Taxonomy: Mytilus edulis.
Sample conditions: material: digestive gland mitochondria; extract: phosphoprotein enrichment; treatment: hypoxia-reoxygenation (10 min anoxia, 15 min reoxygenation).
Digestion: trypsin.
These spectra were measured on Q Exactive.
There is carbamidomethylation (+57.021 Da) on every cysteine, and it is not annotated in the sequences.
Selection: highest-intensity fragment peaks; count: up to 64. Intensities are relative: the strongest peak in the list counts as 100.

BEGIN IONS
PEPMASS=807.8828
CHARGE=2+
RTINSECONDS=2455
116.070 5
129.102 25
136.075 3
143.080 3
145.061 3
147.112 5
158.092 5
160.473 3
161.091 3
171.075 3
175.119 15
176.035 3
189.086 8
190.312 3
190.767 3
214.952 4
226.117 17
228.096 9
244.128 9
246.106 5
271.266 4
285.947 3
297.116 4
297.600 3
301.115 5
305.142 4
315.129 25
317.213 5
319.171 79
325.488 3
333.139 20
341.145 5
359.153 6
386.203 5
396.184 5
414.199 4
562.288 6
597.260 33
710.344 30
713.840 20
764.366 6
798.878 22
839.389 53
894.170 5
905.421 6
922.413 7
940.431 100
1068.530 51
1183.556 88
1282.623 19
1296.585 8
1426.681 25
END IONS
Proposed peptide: unassigned
Neutral mass: 1613.751 Da